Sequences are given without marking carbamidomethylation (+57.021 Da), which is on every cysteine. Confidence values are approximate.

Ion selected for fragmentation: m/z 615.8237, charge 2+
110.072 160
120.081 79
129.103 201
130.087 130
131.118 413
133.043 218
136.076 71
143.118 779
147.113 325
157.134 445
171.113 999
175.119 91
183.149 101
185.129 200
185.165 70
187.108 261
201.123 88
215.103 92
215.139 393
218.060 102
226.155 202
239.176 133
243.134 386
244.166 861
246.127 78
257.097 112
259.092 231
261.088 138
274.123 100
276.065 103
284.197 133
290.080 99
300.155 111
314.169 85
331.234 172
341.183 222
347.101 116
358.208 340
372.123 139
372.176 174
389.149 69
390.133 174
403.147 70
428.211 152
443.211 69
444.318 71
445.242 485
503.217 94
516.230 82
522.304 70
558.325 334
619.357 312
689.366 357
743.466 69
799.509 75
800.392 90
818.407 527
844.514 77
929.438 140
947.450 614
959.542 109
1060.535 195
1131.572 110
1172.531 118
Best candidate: VAIEEMLSNPK [almost certain]
Modified residues: none; Chemical formula: C53H91N13O18S; Monoisotopic mass: 1229.6326 Da; Error: +0.2 ppm; Share of listed intensity explained: 72%; Cleavages seen: 10 of 10; Observed mass: 1229.633 Da
Fragment matches:
110.072 160 unknown
120.081 79 unknown
129.103 201 y1-H2O
130.087 130 y1-NH3
131.118 413 unknown
133.043 218 unknown
136.076 71 unknown
143.118 779 a2
147.113 325 y1
157.134 445 int AI-CO
171.113 999 b2
175.119 91 unknown
183.149 101 unknown
185.129 200 int AI
185.165 70 unknown
187.108 261 unknown
201.123 88 int LS
215.103 92 unknown
215.139 393 int IE-CO
218.060 102 unknown
226.155 202 y2-H2O
239.176 133 unknown
243.134 386 int IE
244.166 861 y2
246.127 78 unknown
257.097 112 unknown
259.092 231 int EE
261.088 138 int EM
274.123 100 unknown
276.065 103 unknown
284.197 133 b3
290.080 99 unknown
300.155 111 unknown
314.169 85 int AIE
331.234 172 unknown
341.183 222 y3-NH3
347.101 116 unknown
358.208 340 y3
372.123 139 int EEM-H2O
372.176 174 int IEE
389.149 69 unknown
390.133 174 int EEM
403.147 70 unknown
428.211 152 y4-NH3
443.211 69 int AIEE
444.318 71 unknown
445.242 485 y4
503.217 94 int IEEM
516.230 82 unknown
522.304 70 unknown
558.325 334 y5
619.357 312 unknown
689.366 357 y6
743.466 69 unknown
799.509 75 unknown
800.392 90 y7-H2O
818.407 527 y7
844.514 77 unknown
929.438 140 y8-H2O
947.450 614 y8
959.542 109 unknown
1060.535 195 y9
1131.572 110 y10
1172.531 118 unknown

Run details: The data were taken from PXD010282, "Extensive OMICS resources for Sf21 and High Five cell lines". Organisms in this study: Spodoptera frugiperda and Trichoplusia ni. Sample conditions: strain: Sf21; material: cells; extract: tryptic peptides, high pH reversed-phase prefractionated; method: MaxQuant Andromeda peak list, HCD FTMS. The protease used was trypsin. Peaks come from MaxQuant's processed lists, in which most multiply charged fragments are given as 1+.